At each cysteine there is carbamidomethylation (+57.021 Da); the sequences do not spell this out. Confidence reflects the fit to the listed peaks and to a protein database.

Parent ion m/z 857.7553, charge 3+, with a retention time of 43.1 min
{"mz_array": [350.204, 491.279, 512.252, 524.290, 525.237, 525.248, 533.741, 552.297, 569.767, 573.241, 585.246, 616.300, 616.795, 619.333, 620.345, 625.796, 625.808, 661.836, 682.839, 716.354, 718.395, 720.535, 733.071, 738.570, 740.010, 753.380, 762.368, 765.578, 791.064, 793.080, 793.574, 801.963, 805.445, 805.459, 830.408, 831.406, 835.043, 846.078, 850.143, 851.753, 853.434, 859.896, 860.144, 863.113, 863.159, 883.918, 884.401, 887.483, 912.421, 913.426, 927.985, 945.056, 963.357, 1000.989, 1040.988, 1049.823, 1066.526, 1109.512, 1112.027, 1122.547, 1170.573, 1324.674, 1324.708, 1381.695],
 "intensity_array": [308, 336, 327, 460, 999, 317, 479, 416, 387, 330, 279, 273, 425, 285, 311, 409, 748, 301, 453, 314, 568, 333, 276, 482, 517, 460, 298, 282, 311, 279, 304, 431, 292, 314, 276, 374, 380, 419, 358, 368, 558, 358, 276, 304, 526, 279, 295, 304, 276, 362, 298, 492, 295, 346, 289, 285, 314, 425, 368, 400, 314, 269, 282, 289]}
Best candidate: AEDKEEPLHSIISSTESVQGSISK
Chance of being right: 90%
Mods: none | Elemental formula: C108H179N29O43 | Bonds covered: 10 of 23 | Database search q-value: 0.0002 | Neutral mass: 2570.244 Da | Termini: one end was not made by the enzyme
Explained peaks: 491.279 is y5, 525.248 is b9^2+, 573.241 is b5, 616.300 is b11-H2O^2+, 616.795 is b11-NH3^2+, 619.333 is y6, 661.836 is y13^2+, 716.354 is b13-H2O^2+, 718.395 is y7, 753.380 is y15-NH3^2+, 791.064 is y22^3+, 805.445 is y8, 830.408 is y16^2+, 851.753 is precursor-H2O^3+, 883.918 is b16^2+, 912.421 is b8, 1040.988 is b19^2+, 1122.547 is y11

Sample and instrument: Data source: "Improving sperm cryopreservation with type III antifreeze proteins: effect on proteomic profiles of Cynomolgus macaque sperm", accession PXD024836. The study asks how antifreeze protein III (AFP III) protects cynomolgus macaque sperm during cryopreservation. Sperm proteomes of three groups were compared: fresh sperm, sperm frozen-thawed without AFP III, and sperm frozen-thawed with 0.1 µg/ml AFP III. Sample details: organism: Macaca fascicularis; material: sperm. Peptides were produced with trypsin as the protease. Instrument: timsTOF Pro.